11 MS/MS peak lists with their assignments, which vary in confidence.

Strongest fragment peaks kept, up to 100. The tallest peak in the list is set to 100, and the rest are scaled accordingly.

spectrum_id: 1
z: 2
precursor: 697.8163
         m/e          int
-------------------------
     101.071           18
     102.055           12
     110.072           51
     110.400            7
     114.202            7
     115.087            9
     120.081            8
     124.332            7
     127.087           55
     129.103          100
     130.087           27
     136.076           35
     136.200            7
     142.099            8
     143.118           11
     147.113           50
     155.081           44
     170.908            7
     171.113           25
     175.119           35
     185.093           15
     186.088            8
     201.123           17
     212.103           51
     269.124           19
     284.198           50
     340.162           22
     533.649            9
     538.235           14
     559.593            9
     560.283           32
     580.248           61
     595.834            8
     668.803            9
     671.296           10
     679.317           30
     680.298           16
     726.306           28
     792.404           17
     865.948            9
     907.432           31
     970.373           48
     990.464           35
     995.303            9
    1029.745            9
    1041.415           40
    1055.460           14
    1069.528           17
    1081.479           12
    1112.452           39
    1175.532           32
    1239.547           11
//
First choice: GPGGAM(+15.99)DLVSC(+57.02)GTR at M+1 - 0.99
Modified residues: oxidation on M6 and carbamidomethylation on C11 | Formula: C54H92N18O21S2 | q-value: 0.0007
Fragment matches: 127.087 = a2, 155.081 = b2, 175.119 = y1, 186.088 = internal GGA, 212.103 = b3, 269.124 = b4, 340.162 = b5, 580.248 = y5, 668.803 = y13^2, 679.317 = y6, 792.404 = y7, 907.432 = y8, 990.464 = y9-CH4SO, 1239.547 = y12

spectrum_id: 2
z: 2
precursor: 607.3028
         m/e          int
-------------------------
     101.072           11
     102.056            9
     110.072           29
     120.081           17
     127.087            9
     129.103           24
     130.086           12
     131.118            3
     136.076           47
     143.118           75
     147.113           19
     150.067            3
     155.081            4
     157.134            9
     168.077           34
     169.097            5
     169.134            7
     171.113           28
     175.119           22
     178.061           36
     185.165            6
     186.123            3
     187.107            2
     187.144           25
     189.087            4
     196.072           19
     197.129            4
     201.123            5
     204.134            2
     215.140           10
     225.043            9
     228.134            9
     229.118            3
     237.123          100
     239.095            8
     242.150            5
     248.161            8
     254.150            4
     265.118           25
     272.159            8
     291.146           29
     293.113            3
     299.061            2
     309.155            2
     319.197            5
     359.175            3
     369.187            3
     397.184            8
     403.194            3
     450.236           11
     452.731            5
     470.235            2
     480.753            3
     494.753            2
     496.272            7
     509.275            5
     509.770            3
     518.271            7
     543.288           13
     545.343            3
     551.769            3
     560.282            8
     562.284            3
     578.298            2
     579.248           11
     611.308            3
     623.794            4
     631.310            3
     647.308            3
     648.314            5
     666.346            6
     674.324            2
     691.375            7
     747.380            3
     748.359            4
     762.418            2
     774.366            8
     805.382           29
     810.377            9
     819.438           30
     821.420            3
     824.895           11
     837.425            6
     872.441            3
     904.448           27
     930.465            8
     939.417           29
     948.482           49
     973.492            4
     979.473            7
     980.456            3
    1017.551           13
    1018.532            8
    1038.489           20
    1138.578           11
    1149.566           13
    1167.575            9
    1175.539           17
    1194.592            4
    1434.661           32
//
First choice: TYEGALQMATK at M+1 - 0.99
Modified residues: none | Formula: C52H85N13O18S | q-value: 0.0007
Fragment matches: 101.072 = immonium Q, 102.056 = immonium E, 129.103 = y1-H2O, 130.086 = y1-NH3, 136.076 = immonium Y, 147.113 = y1, 237.123 = a2, 242.150 = internal GAL, 248.161 = y2, 265.118 = b2, 319.197 = y3, 450.236 = y4, 560.282 = y5-H2O, 578.298 = y5, 691.375 = y6, 762.418 = y7, 819.438 = y8, 930.465 = y9-H2O, 948.482 = y9

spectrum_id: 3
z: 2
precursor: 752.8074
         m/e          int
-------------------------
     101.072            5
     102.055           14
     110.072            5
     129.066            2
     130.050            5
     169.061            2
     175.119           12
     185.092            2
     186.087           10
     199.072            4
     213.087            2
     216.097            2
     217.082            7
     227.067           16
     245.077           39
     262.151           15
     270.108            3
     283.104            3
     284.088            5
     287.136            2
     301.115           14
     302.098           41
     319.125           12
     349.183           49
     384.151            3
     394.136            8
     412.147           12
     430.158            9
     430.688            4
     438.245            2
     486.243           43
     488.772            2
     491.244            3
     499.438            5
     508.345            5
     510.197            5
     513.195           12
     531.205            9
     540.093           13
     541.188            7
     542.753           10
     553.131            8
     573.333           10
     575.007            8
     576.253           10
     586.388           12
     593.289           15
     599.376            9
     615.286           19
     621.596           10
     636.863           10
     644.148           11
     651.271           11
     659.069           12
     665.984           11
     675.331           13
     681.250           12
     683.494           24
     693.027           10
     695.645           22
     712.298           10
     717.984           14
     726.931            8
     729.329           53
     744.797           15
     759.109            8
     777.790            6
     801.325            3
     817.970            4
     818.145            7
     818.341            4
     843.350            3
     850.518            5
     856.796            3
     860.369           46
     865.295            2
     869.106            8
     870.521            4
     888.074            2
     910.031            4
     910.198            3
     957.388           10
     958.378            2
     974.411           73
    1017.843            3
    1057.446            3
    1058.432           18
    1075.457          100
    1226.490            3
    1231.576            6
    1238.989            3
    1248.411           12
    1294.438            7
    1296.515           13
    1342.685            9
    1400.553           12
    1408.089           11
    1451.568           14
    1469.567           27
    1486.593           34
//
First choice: (+27.99)-SEGQTNMNEHSSR - 0.80; S(+27.99)EGQTNMNEHSSR - 0.10
Fragment matches, taking the likeliest candidate: 101.072 = immonium Q, 102.055 = immonium E, 110.072 = immonium H, 175.119 = y1, 186.087 = internal GQ, 216.097 = internal TN, 217.082 = a2, 227.067 = b2-H2O, 245.077 = b2, 262.151 = y2, 284.088 = b3-H2O, 287.136 = internal GQT, 302.098 = b3, 349.183 = y3, 412.147 = b4-H2O, 430.158 = b4, 430.688 = y7^2, 486.243 = y4, 513.195 = b5-H2O, 531.205 = b5, 615.286 = y5, 712.298 = y6-NH3, 729.329 = y6, 843.350 = y7-NH3, 860.369 = y7, 957.388 = y8-NH3, 974.411 = y8, 1057.446 = y9-H2O, 1058.432 = y9-NH3, 1075.457 = y9

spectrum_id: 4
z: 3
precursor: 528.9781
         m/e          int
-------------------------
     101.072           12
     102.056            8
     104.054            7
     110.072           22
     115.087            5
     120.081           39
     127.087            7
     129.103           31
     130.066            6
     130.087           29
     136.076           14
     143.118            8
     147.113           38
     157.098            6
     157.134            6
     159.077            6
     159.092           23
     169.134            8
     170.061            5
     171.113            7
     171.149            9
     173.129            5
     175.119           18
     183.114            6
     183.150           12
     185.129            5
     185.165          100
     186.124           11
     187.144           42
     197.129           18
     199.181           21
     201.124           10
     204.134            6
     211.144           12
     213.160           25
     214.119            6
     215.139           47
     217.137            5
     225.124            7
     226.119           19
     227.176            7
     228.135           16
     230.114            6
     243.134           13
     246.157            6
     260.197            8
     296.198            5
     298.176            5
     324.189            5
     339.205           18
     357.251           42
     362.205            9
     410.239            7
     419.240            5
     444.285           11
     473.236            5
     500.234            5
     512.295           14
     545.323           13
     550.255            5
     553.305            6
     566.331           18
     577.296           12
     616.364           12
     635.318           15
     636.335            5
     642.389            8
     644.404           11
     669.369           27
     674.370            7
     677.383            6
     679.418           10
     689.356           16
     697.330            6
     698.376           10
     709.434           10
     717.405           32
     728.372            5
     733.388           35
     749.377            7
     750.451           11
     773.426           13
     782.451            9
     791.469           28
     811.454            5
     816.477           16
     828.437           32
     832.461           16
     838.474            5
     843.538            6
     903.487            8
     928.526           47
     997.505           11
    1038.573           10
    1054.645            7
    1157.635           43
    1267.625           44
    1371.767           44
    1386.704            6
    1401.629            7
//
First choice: VLTLTQHFSLSPLK at M+1 - 0.99
Modified residues: none | Formula: C74H122N18O20 | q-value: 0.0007
Fragment matches: 101.072 = immonium Q, 110.072 = immonium H, 120.081 = immonium F, 129.103 = y1-H2O, 130.087 = y1-NH3, 147.113 = y1, 185.165 = a2, 213.160 = b2, 260.197 = y2, 296.198 = b3-H2O, 298.176 = internal LSP, 357.251 = y3, 444.285 = y4, 644.404 = y6, 677.383 = y12-H2O^2, 791.469 = y7, 928.526 = y8, 1038.573 = y9-H2O, 1157.635 = y10, 1371.767 = y12

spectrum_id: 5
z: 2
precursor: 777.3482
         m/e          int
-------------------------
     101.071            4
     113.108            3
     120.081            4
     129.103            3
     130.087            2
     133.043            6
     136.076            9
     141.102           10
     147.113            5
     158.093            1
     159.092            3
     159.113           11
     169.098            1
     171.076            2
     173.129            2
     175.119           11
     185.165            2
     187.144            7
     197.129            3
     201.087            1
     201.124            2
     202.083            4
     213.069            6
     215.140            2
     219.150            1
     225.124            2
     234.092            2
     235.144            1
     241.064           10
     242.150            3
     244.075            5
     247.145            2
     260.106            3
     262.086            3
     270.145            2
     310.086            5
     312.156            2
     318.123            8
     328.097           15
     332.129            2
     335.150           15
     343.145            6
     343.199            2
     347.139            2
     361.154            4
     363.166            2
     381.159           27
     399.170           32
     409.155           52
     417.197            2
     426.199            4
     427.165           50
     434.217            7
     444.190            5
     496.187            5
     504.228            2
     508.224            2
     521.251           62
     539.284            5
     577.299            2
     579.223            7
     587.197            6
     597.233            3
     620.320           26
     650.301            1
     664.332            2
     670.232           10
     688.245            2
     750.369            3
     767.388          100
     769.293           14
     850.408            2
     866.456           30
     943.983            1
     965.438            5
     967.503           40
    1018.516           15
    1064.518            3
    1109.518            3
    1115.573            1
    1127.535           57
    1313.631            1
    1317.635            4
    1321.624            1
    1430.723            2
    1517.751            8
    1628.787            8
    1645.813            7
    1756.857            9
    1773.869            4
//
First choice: C(+39.99)PSVC(+57.02)TVFVSVC(+57.02)R - 0.75
Fragment matches: 120.081 = immonium F, 133.043 = immonium C(cam), 158.093 = y1-NH3, 173.129 = internal TV-CO, 175.119 = y1, 201.124 = internal TV, 213.069 = a2, 219.150 = internal VF-CO, 234.092 = internal C(+57.02)T-CO, 241.064 = b2, 244.075 = internal C(+57.02)T-H2O, 247.145 = internal VF, 260.106 = internal VC(+57.02), 262.086 = internal C(+57.02)T, 310.086 = b3-H2O, 318.123 = y2-NH3, 328.097 = b3, 335.150 = y2, 343.145 = internal VC(+57.02)T-H2O, 347.139 = internal SVC(+57.02), 361.154 = internal VC(+57.02)T, 399.170 = a4, 409.155 = b4-H2O, 427.165 = b4, 434.217 = y3, 444.190 = internal PSVC(+57.02), 504.228 = y4-NH3, 508.224 = internal C(+57.02)TVF, 521.251 = y4, 587.197 = b5, 620.320 = y5, 670.232 = b6-H2O, 688.245 = b6, 767.388 = y6, 866.456 = y7, 967.503 = y8, 1109.518 = y9-H2O, 1127.535 = y9, 1313.631 = y11

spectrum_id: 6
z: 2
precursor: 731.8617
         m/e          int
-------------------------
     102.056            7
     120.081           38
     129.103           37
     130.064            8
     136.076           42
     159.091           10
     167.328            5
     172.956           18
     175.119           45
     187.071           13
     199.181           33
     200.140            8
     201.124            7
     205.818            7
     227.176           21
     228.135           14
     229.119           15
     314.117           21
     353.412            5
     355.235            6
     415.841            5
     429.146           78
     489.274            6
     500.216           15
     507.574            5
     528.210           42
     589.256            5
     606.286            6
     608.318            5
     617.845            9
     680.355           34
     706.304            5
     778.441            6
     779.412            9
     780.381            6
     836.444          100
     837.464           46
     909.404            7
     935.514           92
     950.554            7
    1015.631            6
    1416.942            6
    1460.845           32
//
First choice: C(+39.99)VADVVGVMQFVR - 0.70
Fragment matches: 120.081 = immonium F, 175.119 = y1, 187.071 = internal AD, 314.117 = b3, 355.235 = internal VVGV, 429.146 = b4, 500.216 = a5, 528.210 = b5, 680.355 = y5, 836.444 = y7, 935.514 = y8

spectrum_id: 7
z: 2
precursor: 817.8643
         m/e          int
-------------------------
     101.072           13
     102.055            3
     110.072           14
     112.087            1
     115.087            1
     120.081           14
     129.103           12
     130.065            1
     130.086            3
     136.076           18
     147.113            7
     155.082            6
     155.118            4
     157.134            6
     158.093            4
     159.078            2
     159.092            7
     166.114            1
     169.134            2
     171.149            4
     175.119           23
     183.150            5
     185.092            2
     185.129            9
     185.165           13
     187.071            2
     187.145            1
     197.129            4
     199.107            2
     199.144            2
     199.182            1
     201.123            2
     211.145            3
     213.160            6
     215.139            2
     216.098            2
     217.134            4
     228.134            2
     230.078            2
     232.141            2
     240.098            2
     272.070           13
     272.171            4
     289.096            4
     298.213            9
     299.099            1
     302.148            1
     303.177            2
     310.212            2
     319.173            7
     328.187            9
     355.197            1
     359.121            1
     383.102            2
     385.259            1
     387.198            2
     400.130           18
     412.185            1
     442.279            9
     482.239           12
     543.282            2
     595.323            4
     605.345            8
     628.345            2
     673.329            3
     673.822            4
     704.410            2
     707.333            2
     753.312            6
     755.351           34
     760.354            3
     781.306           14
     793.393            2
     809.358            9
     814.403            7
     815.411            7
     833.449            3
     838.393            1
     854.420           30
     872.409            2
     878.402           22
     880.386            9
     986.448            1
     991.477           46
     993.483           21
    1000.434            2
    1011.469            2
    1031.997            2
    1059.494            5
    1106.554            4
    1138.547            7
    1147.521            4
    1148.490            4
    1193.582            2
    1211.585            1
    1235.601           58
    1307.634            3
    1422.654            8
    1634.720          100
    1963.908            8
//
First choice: C(+57.02)QQ(-17.03)PFHVC(+57.02)IYSGR - 0.75
Fragment matches: 101.072 = immonium Q, 110.072 = immonium H, 112.087 = immonium R-NH3, 120.081 = immonium F, 136.076 = immonium Y, 158.093 = y1-NH3, 175.119 = y1, 232.141 = y2, 240.098 = internal QQ(-17.03), 272.070 = b2-NH3, 289.096 = b2, 302.148 = y3-NH3, 319.173 = y3, 383.102 = b3-NH3, 400.130 = b3, 482.239 = y4, 595.323 = y5, 673.822 = y11^2, 753.312 = a6, 755.351 = y6, 781.306 = b6, 809.358 = prec-NH3^2, 854.420 = y7, 880.386 = b7, 991.477 = y8, 1138.547 = y9, 1235.601 = y10, 1634.720 = prec

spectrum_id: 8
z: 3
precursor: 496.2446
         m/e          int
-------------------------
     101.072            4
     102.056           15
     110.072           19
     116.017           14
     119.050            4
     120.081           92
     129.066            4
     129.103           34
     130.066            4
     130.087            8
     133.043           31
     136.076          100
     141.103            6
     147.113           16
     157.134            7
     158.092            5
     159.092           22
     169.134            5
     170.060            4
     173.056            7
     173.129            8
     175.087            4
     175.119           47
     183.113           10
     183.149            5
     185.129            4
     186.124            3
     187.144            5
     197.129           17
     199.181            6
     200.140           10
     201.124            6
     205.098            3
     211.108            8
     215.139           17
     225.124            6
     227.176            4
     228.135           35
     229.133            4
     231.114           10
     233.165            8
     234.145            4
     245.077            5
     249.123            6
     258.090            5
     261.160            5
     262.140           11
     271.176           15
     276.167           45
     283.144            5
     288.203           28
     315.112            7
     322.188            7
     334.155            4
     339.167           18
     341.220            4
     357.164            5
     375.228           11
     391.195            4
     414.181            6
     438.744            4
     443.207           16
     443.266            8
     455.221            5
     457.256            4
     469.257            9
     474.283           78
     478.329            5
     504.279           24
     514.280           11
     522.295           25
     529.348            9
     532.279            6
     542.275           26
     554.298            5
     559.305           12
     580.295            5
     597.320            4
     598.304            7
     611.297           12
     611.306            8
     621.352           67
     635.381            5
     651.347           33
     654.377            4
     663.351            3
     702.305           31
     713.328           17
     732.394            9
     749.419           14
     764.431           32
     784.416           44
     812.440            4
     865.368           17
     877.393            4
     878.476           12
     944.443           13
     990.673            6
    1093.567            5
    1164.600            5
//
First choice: KGPC(+57.02)VC(+57.02)YFWLR at M+1 - 0.99
Modified residues: carbamidomethylation on C4 and carbamidomethylation on C6 | Formula: C69H100N18O15S2 | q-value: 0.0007
Fragment matches: 120.081 = immonium F, 133.043 = immonium C(cam), 136.076 = immonium Y, 158.092 = y1-NH3, 159.092 = immonium W, 175.119 = y1, 186.124 = b2, 229.133 = y3-NH3^2, 258.090 = internal PC(+57.02), 271.176 = y2-NH3, 288.203 = y2, 315.112 = internal GPC(+57.02), 334.155 = internal FW, 414.181 = internal GPC(+57.02)V, 443.207 = b4, 457.256 = y3-NH3, 474.283 = y3, 514.280 = a5, 542.275 = b5, 621.352 = y4, 702.305 = b6, 784.416 = y5, 865.368 = b7, 944.443 = y6

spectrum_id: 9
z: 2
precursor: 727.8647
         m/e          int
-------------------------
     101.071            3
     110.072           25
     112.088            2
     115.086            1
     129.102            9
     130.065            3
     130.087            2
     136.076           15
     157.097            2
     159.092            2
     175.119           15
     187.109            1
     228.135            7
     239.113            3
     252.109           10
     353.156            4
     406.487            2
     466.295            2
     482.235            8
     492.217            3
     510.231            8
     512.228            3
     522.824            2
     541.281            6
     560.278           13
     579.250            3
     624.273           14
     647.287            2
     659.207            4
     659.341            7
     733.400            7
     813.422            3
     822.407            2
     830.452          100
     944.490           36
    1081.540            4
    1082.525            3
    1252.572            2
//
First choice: GDVTHNPPSVFQR at M+1 - 0.90
Modified residues: none | Formula: C63H96N20O20 | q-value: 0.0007
Fragment matches: 101.071 = immonium Q, 110.072 = immonium H, 112.088 = immonium R-NH3, 175.119 = y1, 187.109 = internal SV, 239.113 = internal TH, 252.109 = internal HN, 353.156 = internal THN, 482.235 = a5, 492.217 = b5-H2O, 510.231 = b5, 541.281 = y9^2, 624.273 = b6, 733.400 = y6, 813.422 = y7-NH3, 830.452 = y7, 944.490 = y8

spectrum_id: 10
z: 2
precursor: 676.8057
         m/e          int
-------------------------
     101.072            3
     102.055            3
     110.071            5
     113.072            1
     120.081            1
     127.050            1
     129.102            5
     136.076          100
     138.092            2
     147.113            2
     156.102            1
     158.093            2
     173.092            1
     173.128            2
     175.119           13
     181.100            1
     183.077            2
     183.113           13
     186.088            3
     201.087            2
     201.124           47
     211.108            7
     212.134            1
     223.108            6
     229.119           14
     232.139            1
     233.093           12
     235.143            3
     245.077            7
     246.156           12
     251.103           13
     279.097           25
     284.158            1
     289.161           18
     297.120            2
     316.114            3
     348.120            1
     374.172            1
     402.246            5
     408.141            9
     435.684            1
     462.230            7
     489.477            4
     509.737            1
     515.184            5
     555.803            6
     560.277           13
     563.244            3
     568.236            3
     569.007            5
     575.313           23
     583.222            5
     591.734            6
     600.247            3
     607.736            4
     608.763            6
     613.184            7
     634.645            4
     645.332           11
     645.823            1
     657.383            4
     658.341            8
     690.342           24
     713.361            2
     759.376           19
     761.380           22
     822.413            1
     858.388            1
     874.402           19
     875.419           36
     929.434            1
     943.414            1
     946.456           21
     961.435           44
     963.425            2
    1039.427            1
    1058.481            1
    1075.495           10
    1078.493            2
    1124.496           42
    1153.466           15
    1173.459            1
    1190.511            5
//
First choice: EVYSDNS(+27.99)QLGGR - 0.90
Modified residues: formylation on S7 | Formula: C55H85N17O23 | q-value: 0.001
Fragment matches: 101.072 = immonium Q, 102.055 = a1, 136.076 = immonium Y, 158.093 = y1-NH3, 175.119 = y1, 201.124 = a2, 211.108 = b2-H2O, 223.108 = internal YS-CO, 229.119 = b2, 232.139 = y2, 233.093 = internal YS-H2O, 251.103 = internal YS, 289.161 = y3, 374.172 = b3-H2O, 402.246 = y4, 645.332 = y6, 759.376 = y7, 874.402 = y8, 961.435 = y9, 1124.496 = y10

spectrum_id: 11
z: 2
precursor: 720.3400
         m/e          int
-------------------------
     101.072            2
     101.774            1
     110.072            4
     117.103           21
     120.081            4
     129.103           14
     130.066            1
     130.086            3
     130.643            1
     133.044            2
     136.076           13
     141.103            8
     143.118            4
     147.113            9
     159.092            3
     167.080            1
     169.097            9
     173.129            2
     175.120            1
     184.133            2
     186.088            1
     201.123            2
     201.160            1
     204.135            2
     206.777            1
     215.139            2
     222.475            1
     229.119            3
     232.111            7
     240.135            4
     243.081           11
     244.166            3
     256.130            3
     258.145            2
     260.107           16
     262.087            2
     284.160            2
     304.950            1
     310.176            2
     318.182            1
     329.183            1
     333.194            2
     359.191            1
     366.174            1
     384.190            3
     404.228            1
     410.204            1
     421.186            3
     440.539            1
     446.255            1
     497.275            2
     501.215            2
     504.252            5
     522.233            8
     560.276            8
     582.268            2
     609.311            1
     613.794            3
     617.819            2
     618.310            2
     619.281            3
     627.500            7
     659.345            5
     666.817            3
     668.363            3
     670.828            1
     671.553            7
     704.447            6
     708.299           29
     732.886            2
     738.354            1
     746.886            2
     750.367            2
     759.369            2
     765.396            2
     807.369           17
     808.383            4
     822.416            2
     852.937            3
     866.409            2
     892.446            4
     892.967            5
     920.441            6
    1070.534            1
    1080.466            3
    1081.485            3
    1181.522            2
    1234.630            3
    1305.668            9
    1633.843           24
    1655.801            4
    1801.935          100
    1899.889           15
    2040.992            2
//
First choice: GSLTC(+57.02)IVGETGC(+57.02)GK at M+1 - 0.99
Modified residues: carbamidomethylation on C5 and carbamidomethylation on C12 | Formula: C57H99N17O22S2 | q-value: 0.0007
Fragment matches: 129.103 = y1-H2O, 130.086 = y1-NH3, 133.044 = immonium C(cam), 147.113 = y1, 204.135 = y2, 240.135 = b3-H2O, 258.145 = b3, 359.191 = b4, 421.186 = y4, 501.215 = b5-H2O, 522.233 = y5, 582.268 = y11-H2O^2, 708.299 = y7, 807.369 = y8, 920.441 = y9, 1080.466 = y10, 1181.522 = y11

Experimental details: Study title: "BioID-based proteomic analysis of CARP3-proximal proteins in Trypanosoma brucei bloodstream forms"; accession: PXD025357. In terms of species, the sample is from Trypanosoma brucei. Cleavage enzyme: trypsin. Measured on Q Exactive. Where isotope peaks gave a fragment's charge, it was converted to its singly charged m/z.